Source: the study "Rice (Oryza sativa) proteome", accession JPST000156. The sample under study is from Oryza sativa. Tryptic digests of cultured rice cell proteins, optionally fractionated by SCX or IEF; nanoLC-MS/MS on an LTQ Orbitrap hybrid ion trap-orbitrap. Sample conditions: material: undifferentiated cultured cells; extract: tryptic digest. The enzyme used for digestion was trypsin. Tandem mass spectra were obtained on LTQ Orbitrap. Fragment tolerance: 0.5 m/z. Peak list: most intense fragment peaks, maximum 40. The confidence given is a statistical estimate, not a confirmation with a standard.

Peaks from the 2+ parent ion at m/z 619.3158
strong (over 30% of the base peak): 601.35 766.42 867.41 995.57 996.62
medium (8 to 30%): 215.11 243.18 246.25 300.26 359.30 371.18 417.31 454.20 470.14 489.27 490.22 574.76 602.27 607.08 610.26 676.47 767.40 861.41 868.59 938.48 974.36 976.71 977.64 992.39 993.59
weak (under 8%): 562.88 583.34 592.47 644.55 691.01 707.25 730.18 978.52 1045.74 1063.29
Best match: IEGATFEMLAR 0.99
Modifications: none
Calculated monoisotopic mass: 1236.6173 Da
Intensity explained: 74%
Stretches of unproven order: F6-E7, A10-R11
Explained peaks: 995.57 y_9 | 867.41 y_7 | 601.35 b_6-H2O | 766.42 y_6 | 996.62 y_9 M+1 | 490.22 y_4 | 610.26 precursor-H2O 2+ | 868.59 y_7 M+1 | 246.25 y_2 | 767.40 y_6 M+1 | 938.48 y_8 | 215.11 a_2 | 454.20 b_5-H2O | 489.27 y_9-H2O 2+ | 243.18 b_2 | 300.26 b_3 | 602.27 b_6-H2O M+1 | 371.18 b_4 | 861.41 b_8-H2O | 359.30 y_3 | 992.39 b_9 | 562.88 y_10 2+